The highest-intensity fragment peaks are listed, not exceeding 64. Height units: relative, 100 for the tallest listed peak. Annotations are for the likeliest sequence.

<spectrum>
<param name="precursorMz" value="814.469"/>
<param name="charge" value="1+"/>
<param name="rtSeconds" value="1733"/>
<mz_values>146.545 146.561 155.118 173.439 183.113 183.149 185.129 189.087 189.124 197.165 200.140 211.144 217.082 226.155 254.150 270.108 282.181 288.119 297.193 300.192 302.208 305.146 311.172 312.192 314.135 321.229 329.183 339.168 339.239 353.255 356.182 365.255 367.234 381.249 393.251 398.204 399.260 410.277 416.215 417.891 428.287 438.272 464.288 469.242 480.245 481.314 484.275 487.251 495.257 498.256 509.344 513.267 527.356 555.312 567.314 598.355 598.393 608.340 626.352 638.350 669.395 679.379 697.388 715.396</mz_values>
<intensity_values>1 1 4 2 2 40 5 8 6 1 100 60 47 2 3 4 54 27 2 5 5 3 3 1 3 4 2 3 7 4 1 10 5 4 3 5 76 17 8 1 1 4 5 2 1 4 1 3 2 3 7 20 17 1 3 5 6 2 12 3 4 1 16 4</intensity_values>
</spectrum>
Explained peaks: 189.12 = y2; 302.21 = y3; 399.26 = y4; 527.36 = y5; 598.39 = y6; 217.08 = b2; 288.12 = b3; 416.22 = b4; 513.27 = b5; 626.35 = b6; 697.39 = b7; 381.25 = y4-18; 398.20 = b4-18; 495.26 = b5-18; 608.34 = b6-18; 679.38 = b7-18; 189.09 = a2; 598.36 = a6; 669.40 = a7; 282.18 = internal-PLA; 297.19 = internal-AKP; 311.17 = internal-EAK-18; 329.18 = internal-EAK; 339.24 = internal-KPL; 410.28 = internal-AKPL
Proposed peptide: SEAKPLAV (0.99)
Modified residues: none
Formula: C36H63N9O12
Calculated mass: 813.4596 Da
Backbone bonds with an ion: 6 of 7
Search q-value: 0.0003
Precursor neutral mass: 813.462 Da
Order not fixed by the main ion series: S1-E2

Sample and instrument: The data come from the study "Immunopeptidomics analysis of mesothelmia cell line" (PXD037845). The biological source of the sample is Homo sapiens. Cryomilled cells lysed in IGEPAL buffer; HLA-I complexes captured with W6/32 antibody, eluted with 10% acetic acid, RP-HPLC fractionated into 48 fractions concatenated to 10; nanoLC C18 Orbitrap Fusion DDA, HCD, no enzyme. No digest: the peptides were measured without adding a protease. Instrument of acquisition: Orbitrap Fusion.